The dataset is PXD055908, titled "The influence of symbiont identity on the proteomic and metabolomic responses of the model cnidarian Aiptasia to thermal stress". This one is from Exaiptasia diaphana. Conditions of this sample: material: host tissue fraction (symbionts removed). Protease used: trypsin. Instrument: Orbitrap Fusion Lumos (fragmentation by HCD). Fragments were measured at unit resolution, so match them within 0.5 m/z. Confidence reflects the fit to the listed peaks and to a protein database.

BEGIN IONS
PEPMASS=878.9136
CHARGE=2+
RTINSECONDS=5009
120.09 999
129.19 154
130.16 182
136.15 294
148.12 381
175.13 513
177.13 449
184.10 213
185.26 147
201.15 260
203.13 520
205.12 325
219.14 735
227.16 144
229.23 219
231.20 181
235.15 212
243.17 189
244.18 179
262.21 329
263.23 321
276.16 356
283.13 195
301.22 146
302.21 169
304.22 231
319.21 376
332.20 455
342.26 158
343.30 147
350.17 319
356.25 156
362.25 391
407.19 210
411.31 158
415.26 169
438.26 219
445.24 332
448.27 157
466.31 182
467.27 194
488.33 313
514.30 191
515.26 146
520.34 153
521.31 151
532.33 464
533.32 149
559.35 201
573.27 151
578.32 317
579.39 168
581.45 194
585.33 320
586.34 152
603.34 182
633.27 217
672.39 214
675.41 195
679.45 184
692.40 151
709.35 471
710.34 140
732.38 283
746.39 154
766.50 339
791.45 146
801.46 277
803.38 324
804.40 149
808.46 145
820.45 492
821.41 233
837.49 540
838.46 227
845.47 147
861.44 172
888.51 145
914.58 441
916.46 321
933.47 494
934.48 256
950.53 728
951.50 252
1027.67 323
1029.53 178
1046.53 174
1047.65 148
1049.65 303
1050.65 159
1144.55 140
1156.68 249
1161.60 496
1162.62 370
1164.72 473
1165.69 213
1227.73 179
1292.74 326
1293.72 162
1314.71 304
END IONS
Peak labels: 120.09 -> F immonium; 136.15 -> Y immonium; 148.12 -> y1; 184.10 -> b2-H2O; 201.15 -> y2-H2O; 219.14 -> y2; 283.13 -> b3-H2O; 301.22 -> b3; 350.17 -> y3; 415.26 -> b4; 578.32 -> b5; 675.41 -> b6-NH3; 692.40 -> b6; 820.45 -> b7; 821.41 -> b7 isotope; 933.47 -> b8; 934.48 -> b8 isotope; 1029.53 -> b9-NH3; 1046.53 -> b9; 1144.55 -> b10-NH3; 1161.60 -> b10; 1162.62 -> b10 isotope
Candidate sequences:
1) (+57.02)-GSVNYNQLIDFVMAE: 60%